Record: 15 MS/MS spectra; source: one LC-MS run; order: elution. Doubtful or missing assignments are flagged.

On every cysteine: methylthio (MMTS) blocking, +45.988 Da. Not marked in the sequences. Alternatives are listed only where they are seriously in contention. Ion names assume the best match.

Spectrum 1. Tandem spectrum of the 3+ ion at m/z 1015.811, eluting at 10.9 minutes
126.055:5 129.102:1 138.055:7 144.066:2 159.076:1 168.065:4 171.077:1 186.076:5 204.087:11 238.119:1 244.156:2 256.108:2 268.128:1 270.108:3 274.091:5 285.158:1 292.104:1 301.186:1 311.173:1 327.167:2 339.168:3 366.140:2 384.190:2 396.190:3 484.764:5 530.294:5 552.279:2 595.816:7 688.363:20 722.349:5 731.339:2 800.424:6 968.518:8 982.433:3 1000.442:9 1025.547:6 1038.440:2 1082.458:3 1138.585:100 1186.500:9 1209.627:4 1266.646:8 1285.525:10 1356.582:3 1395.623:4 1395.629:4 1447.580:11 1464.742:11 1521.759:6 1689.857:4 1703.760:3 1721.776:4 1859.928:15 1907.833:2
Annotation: 1138.585 = y13; 1859.928 = y22; 1464.742 = y17; 1186.500 = b14; 968.518 = y11; 1266.646 = y15; 800.424 = y9; 1521.759 = y18; 1025.547 = y12; 484.764 = y11++; 530.294 = y6; 1689.857 = y20; 1209.627 = y14; 339.168 = int. AP(ox)GP; 1356.582 = b16; 396.190 = int. P(ox)GPAG; 1907.833 = b23; 327.167 = int. AGPT; 171.077 = int. P(ox)G; 129.102 = y1-H2O; 159.076 = a2; 268.128 = int. P(ox)GP; 301.186 = y3
Likeliest peptide: GEP(ox)GDSGAKGDAGAP(ox)GPAGPTGAP(ox)GPAGNVGATGPK
Posterior probability: 0.30
Next best: none in contention

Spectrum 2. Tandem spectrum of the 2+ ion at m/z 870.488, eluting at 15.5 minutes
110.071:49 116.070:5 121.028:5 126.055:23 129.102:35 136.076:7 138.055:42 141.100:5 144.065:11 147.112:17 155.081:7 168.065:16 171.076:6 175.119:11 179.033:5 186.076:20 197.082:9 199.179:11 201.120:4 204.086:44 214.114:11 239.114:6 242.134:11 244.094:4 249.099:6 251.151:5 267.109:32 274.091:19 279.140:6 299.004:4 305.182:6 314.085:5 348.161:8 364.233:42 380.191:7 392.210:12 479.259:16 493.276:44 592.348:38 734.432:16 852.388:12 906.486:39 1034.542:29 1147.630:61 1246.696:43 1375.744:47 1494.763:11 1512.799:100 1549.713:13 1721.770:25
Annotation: 1512.799 = y14; 1147.630 = y11; 110.071 = Imm-H; 1375.744 = y13; 493.276 = b4; 1246.696 = y12; 364.233 = b3; 906.486 = y9; 592.348 = b5; 129.102 = y1-H2O; 267.109 = int. HE; 1034.542 = y10; 147.112 = y1; 479.259 = int. IHEV; 734.432 = y7; 392.210 = y4; 199.179 = a2; 380.191 = int. IHE; 249.099 = int. HE-H2O; 239.114 = int. HE-CO; 305.182 = y3; 251.151 = int. IH; 201.120 = y2-NH3
Likeliest peptide: IIHEVIQGDKTLSSAK via the M+1 peak
Posterior probability: 0.99
Next best: none in contention

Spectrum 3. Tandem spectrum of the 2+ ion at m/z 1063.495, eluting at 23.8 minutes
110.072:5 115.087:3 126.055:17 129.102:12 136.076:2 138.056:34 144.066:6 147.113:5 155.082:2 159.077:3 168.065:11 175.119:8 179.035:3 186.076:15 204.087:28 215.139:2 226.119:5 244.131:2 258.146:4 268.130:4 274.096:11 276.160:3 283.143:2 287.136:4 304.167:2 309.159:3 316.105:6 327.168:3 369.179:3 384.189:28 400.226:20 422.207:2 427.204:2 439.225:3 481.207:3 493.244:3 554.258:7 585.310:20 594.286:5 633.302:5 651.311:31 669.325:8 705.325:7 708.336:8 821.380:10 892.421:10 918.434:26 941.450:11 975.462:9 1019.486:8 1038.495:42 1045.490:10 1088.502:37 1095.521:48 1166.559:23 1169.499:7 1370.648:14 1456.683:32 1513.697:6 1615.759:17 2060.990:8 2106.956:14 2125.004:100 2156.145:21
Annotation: 1095.521 = y12; 1038.495 = y11; 1088.502 = b13; 651.311 = b8-H2O; 1166.559 = y13; 400.226 = y4; 585.310 = y6; 1615.759 = y18; 1370.648 = y15; 941.450 = y10; 892.421 = y20++; 175.119 = y1; 669.325 = b8; 226.119 = int. GPA; 258.146 = a3; 268.130 = b3-H2O; 493.244 = b6-H2O; 159.077 = a2; 327.168 = int. PAGT; 422.207 = b5-H2O; 283.143 = int. GQP
Likeliest peptide: GEVGPAGTSGFAGPP(ox)GADGQPGAR
Posterior probability: 0.35
Next best: none in contention

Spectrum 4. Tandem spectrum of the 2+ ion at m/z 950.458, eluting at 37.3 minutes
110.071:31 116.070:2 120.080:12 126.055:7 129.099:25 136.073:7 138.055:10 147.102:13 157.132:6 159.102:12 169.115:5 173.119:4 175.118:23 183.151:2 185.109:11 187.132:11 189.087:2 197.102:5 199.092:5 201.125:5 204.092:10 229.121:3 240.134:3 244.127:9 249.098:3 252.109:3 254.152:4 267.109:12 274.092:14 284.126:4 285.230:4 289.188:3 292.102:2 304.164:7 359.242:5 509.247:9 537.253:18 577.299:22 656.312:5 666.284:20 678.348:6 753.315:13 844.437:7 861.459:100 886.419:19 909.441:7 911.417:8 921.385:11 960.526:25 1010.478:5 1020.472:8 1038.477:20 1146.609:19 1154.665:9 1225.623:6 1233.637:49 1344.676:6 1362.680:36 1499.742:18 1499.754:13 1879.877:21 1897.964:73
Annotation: 861.459 = y7; 1233.637 = y10; 1362.680 = y11; 110.071 = Imm-H; 960.526 = y8; 175.118 = y1; 666.284 = b6; 1038.477 = b9; 1146.609 = y9; 1499.742 = y12; 753.315 = b7; 267.109 = int. EH; 921.385 = b8-H2O; 136.073 = Imm-Y; 844.437 = y7-NH3; 1344.676 = y11-H2O; 359.242 = y3; 249.098 = int. EH-H2O
Likeliest peptide: GNVEHESWVPQYNALR via the M+1 peak
Posterior probability: 0.99
Next best: none in contention

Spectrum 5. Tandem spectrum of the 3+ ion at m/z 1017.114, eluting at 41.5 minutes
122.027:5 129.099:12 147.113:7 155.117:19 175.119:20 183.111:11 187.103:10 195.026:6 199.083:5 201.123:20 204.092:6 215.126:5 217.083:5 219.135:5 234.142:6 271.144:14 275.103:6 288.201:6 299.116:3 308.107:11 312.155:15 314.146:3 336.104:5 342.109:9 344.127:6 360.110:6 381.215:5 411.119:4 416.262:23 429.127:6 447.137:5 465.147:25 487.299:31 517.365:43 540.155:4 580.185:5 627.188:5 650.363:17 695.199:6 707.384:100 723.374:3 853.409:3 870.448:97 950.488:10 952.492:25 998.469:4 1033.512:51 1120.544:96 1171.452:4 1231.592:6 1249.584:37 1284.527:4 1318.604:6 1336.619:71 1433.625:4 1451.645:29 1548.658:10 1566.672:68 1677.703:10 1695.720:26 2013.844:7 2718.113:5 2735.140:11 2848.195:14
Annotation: 707.384 = y7; 870.448 = y8; 1120.544 = y10; 1033.512 = y9; 1249.584 = y11; 487.299 = y5; 416.262 = y4; 175.119 = y1; 201.123 = int. SI; 650.363 = y6; 183.111 = int. SI-H2O; 288.201 = y2; 217.083 = int. ES
Likeliest peptide: RVSIGGDDSKCLEN(deam)DYESYYGYAGALR via the M+1 peak
Posterior probability: 0.75
Next best: RVSIGGDDSKCLENDYESYYGYAGALR via the M+2 peak [0.15]

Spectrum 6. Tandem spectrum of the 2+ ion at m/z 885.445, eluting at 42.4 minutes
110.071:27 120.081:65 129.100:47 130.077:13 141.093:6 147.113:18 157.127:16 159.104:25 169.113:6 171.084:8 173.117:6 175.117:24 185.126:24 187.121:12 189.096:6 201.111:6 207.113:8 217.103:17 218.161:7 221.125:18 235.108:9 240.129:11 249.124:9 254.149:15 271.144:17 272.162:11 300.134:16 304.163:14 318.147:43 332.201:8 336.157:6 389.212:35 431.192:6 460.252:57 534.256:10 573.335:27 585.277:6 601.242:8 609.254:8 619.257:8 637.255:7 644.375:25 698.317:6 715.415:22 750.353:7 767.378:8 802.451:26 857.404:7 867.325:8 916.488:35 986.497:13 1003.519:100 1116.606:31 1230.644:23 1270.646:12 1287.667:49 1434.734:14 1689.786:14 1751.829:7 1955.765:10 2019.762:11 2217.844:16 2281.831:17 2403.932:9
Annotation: 120.081 = Imm-F; 1287.667 = y14; 318.147 = b3-H2O; 1116.606 = y12; 1230.644 = y13; 147.113 = y1; 1434.734 = y15; 1270.646 = y14-NH3; 249.124 = b2; 336.157 = b3
Likeliest peptide: FTSFGNVSNAAAIAGNTK
Posterior probability: 0.90
Next best: none in contention

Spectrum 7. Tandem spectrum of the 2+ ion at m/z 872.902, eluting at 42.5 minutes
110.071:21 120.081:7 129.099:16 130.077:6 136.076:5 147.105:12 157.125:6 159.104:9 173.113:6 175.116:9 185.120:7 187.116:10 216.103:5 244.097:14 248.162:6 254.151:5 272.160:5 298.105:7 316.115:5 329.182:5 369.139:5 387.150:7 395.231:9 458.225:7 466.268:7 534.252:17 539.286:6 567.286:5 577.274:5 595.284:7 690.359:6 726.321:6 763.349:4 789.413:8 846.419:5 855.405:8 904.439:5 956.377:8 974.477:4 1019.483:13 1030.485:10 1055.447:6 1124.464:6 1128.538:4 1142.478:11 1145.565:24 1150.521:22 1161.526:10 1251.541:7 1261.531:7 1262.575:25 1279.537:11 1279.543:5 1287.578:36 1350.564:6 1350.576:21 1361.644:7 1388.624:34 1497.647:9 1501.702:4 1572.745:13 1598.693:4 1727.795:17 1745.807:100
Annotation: 1388.624 = y12; 110.071 = Imm-H; 1350.576 = b13; 244.097 = b3; 1572.745 = y14; 395.231 = y3; 1497.647 = b14; 120.081 = Imm-F; 248.162 = y2; 1501.702 = y13; 1598.693 = b15
Likeliest peptide: GDAIAHMDDVSHTFTK
Posterior probability: 0.65
Next best: none in contention

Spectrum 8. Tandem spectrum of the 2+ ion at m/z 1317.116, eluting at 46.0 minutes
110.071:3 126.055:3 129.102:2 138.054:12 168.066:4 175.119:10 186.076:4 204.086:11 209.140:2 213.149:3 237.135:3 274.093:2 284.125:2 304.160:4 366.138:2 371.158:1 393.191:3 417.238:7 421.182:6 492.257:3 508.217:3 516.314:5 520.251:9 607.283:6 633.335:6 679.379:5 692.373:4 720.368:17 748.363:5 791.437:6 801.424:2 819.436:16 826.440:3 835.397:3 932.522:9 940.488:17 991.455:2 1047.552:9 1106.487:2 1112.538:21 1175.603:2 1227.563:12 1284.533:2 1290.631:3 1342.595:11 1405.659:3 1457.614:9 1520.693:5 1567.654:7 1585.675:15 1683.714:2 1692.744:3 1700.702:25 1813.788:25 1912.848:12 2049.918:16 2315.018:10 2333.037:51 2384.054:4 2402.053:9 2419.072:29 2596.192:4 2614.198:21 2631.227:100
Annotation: 2333.037 = y20; 1813.788 = y15; 1700.702 = y14; 1112.538 = y9; 940.488 = y7; 720.368 = b7; 2049.918 = y17; 819.436 = b8; 1585.675 = y13; 1912.848 = y16; 1227.563 = y10; 1342.595 = y11; 2315.018 = y20-H2O; 175.119 = y1; 1457.614 = y12; 2402.053 = y21-H2O; 1047.552 = b10; 932.522 = b9; 520.251 = int. PGEHV; 1567.654 = y13-H2O; 791.437 = a8; 633.335 = int. PGEHVI; 421.182 = int. PGEH; 679.379 = y5; 1520.693 = b14; 516.314 = y4; 692.373 = a7; 304.160 = y2; 1290.631 = b12; 110.071 = Imm-H; 1405.659 = b13; 1692.744 = b16; 826.440 = y6; 237.135 = int. HV; 284.125 = int. PGE; 1175.603 = b11; 801.424 = b8-H2O; 209.140 = int. HV-CO; 371.158 = int. SPGE
Likeliest peptide: LVSPGEHVIDQDDDGDNFYVIER via the M+1 peak
Posterior probability: 0.99
Next best: none in contention

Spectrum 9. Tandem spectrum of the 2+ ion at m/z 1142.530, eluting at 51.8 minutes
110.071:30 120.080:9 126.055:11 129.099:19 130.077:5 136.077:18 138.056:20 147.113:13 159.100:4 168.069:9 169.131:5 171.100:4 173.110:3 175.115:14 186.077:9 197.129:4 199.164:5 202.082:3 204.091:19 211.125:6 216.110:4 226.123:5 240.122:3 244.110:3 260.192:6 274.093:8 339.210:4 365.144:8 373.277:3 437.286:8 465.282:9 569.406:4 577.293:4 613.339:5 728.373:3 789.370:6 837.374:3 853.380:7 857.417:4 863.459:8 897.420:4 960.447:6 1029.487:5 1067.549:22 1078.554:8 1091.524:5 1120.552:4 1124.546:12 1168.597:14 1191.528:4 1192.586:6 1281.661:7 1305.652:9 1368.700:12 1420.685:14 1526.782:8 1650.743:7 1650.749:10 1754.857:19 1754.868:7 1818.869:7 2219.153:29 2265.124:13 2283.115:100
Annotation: 1067.549 = y8; 136.077 = Imm-Y; 1168.597 = y9; 1368.700 = y11; 120.080 = Imm-F; 365.144 = b3; 1526.782 = y13; 1281.661 = y10; 613.339 = y4; 857.417 = y6; 202.082 = b2; 728.373 = y5
Likeliest peptide: NSYYGGDSASITPLEDFYKR via the M+1 peak
Posterior probability: 0.99
Next best: none in contention

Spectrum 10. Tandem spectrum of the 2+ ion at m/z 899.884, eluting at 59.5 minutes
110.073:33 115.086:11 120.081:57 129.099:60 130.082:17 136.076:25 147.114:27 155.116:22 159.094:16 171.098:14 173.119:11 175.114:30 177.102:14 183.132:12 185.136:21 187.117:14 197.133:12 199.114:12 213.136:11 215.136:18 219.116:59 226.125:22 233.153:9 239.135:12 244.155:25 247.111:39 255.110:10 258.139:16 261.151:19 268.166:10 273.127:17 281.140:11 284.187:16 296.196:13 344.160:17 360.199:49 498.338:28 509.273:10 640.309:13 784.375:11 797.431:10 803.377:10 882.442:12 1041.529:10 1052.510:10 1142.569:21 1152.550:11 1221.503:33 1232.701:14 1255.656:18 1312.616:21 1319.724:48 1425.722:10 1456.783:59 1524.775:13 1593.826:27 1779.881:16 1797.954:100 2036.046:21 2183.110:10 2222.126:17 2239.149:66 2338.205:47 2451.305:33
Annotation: 120.081 = Imm-F; 1221.503 = y10; 147.114 = y1; 136.076 = Imm-Y; 261.151 = y2; 344.160 = b4; 640.309 = y5; 803.377 = y6; 509.273 = y4; 255.110 = b3-H2O
Likeliest peptide: GTNAFSPTCAYMTFNK
Posterior probability: 0.90
Next best: none in contention

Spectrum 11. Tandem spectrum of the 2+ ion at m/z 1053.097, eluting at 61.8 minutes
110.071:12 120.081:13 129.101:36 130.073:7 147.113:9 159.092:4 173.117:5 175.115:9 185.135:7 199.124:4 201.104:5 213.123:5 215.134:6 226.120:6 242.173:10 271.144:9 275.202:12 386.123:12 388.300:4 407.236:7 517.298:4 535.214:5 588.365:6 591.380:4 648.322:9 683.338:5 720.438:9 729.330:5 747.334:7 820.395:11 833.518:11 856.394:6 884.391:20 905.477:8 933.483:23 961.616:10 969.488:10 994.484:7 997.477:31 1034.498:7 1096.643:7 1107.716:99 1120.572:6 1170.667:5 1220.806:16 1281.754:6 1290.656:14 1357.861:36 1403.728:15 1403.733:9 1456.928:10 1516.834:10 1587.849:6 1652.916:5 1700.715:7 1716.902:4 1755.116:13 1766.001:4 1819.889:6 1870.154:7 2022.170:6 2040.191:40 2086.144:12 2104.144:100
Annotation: 1107.716 = y10; 1357.861 = y12; 129.101 = y1-H2O; 997.477 = b9; 933.483 = b9-CH4SO; 884.391 = b8; 1220.806 = y11; 1290.656 = b12; 1755.116 = y16; 110.071 = Imm-H; 820.395 = b8-CH4SO; 1456.928 = y13; 969.488 = a9; 1516.834 = b14; 147.113 = y1; 1403.733 = b13; 747.334 = b7; 588.365 = y5; 1587.849 = b15; 856.394 = a8; 683.338 = b7-CH4SO; 729.330 = b7-H2O; 1716.902 = b16
Likeliest peptide: M(ox)SN(deam)GQLVHLPPVILAELKK via the M+1 peak
Posterior probability: 0.85
Next best: none in contention

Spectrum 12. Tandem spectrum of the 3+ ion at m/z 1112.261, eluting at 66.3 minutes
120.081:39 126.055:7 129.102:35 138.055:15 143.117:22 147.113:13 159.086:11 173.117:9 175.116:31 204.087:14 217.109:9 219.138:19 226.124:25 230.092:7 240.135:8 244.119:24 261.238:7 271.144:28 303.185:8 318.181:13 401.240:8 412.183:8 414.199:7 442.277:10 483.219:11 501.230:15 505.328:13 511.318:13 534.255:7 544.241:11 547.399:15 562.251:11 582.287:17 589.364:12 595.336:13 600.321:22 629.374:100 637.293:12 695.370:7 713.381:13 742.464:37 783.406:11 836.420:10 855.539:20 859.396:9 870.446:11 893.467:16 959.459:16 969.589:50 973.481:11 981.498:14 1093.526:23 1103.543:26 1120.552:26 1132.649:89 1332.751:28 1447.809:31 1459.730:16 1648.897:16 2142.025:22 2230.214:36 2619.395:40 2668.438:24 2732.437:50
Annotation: 629.374 = y5; 1132.649 = y9; 969.589 = y8; 2732.437 = y23; 2619.395 = y22; 742.464 = y6; 2230.214 = y19; 175.116 = y1; 1447.809 = y12; 1332.751 = y11; 143.117 = a2; 855.539 = y7; 582.287 = b6-H2O; 893.467 = b16++; 501.230 = b5; 713.381 = b7; 483.219 = b5-H2O; 695.370 = b7-H2O; 414.199 = b4
Likeliest peptide: AVDQSVILM(ox)EPDKELTVDTVYNLLPTQKR via the M+3 peak
Posterior probability: 0.99
Next best: none in contention

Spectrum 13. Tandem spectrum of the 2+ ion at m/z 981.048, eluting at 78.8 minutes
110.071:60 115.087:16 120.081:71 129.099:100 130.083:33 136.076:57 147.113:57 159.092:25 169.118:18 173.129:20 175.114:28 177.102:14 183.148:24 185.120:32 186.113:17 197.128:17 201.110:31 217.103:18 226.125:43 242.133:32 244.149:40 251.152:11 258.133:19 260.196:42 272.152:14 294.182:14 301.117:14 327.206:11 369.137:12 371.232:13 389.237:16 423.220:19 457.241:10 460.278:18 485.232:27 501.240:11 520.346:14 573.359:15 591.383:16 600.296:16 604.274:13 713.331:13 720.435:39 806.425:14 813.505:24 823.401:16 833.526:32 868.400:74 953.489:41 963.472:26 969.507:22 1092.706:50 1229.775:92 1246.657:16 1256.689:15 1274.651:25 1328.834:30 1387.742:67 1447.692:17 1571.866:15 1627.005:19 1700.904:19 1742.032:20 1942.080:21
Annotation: 1229.775 = y11; 110.071 = Imm-H; 147.113 = y1; 1092.706 = y10; 260.196 = y2; 1328.834 = y12; 217.103 = a2; 460.278 = y4; 389.237 = y3; 591.383 = int. PPVILA; 573.359 = y5; 294.182 = int. PPV; 520.346 = int. PPVIL; 371.232 = y3-H2O
Likeliest peptide: M(ox)PNGQSVHLPPVILAELK via the M+2 peak
Posterior probability: 0.80
Next best: M(ox)PN(deam)GQSVHLPPVILAELK via the M+1 peak [0.05]

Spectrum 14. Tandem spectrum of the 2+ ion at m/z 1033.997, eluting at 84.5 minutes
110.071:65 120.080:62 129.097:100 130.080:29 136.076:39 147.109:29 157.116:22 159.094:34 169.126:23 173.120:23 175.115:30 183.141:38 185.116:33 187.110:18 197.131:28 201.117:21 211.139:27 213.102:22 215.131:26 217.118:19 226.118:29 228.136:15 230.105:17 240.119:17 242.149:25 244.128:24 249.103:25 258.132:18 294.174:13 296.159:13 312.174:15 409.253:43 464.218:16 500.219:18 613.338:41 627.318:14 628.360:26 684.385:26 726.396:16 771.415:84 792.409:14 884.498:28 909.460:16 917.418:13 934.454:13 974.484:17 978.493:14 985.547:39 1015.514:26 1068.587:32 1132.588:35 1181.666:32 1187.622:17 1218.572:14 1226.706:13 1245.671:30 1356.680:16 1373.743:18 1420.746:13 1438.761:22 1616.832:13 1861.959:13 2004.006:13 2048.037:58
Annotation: 120.080 = Imm-F; 136.076 = Imm-Y; 226.118 = b2-H2O; 244.128 = b2; 726.396 = y6
Likeliest peptide: KDRSGNMLSMGYGFVEFK via the M+1 peak
Posterior probability: 0.35
Next best: QTLELARNPAMMQEM(ox)MR via the M+1 peak [0.10]

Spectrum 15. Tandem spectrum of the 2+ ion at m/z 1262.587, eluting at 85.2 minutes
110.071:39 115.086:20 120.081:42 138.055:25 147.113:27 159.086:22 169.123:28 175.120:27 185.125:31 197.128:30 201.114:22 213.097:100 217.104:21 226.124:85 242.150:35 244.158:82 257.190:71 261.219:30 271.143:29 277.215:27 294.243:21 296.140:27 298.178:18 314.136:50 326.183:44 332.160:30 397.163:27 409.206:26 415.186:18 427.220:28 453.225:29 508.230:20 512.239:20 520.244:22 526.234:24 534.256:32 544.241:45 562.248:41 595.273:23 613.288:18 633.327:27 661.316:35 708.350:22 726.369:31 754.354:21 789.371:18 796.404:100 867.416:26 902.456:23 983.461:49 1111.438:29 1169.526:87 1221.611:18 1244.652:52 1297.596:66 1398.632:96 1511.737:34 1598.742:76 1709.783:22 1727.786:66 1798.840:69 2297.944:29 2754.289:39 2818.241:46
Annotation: 1398.632 = y12; 1169.526 = y10; 1598.742 = y14; 1798.840 = y16; 1297.596 = y11; 1727.786 = y15; 983.461 = y8; 120.081 = Imm-F; 1511.737 = y13; 726.369 = b7; 453.225 = y3; 427.220 = int. PDIT; 175.120 = y1; 595.273 = b6-H2O; 1709.783 = y15-H2O; 708.350 = b7-H2O; 512.239 = b5; 613.288 = b6
Likeliest peptide: ADPDITLAESLTQGESTLNDMFR
Posterior probability: 0.99
Next best: none in contention

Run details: The sample under study is from Acipenser baerii. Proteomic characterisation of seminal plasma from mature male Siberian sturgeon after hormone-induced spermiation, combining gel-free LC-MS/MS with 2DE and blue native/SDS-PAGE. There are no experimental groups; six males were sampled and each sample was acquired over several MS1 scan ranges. Conditions of this sample: material: seminal plasma; treatment: LH-RH injection. Enzyme used for proteolysis: trypsin. Acquisition was done on Orbitrap Exploris 480.